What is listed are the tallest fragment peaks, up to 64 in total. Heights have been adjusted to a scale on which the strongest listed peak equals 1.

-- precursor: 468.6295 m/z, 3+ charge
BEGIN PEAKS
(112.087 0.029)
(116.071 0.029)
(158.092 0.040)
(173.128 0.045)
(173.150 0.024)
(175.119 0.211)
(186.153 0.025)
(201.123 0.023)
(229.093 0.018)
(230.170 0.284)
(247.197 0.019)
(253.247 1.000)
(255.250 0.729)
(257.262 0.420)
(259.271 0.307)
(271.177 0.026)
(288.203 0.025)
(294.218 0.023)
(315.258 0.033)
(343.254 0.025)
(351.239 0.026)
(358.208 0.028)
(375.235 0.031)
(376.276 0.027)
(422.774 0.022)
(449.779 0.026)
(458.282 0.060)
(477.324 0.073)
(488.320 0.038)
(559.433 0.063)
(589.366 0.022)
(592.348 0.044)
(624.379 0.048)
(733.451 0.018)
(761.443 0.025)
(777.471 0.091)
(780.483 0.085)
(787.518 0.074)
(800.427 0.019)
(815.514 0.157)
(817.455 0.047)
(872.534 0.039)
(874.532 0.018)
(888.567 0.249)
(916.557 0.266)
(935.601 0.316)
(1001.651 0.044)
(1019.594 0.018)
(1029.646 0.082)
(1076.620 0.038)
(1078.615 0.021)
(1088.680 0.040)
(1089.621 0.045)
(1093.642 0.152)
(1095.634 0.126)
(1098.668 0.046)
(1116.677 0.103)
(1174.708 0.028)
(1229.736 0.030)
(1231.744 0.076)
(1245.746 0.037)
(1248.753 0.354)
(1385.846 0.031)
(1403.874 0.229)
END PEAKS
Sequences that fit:
  (tmt)-K(tmt)NNTISLR (0.99)
PTMs: a TMT 6/10/11-plex tag on the N-terminus and a TMT 6/10/11-plex tag on K1 | Chemical formula: C55[13C]8H112N16[15N]2O17 | Calculated mass: 1402.8662 Da | Explained intensity: 33% | Backbone bonds with an ion: 7 of 7 | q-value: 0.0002 | From protein: Ribosomal protein L15 (KIW84_053305, A0A9D4WQ37) | Position in protein: 221-228 | Taxon: Pisum sativum
Peak labels: 175.119 -> y(1) +R | 288.203 -> y(2) +L | 375.235 -> y(3) +S | 488.320 -> y(4) +I | 589.366 -> y(5) +T | 817.455 -> y(7) +NN | 294.218 -> b(1)++ +(tmt)-K(tmt) | 351.239 -> b(2)++ +N | 815.514 -> b(3) +N | 916.557 -> b(4) +T | 1029.646 -> b(5) +I | 1116.677 -> b(6) +S | 158.092 -> y(1)-NH3 | 271.177 -> y(2)-NH3 | 358.208 -> y(3)-NH3 | 800.427 -> y(7)-NH3 | 449.779 -> b(4)-H2O++ | 1098.668 -> b(6)-H2O | 559.433 -> a(1) | 787.518 -> a(3) | 888.567 -> a(4) | 1001.651 -> a(5) | 1088.680 -> a(6) | 1403.874 -> prec | 112.087 -> imm R-NH3 | 230.170 -> whole tag

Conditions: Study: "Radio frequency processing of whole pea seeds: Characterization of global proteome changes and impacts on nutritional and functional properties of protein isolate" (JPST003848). The specimen is from Lathyrus oleraceus subsp. oleraceus. Proteins were cut into peptides with trypsin. The peptides were measured on Q Exactive.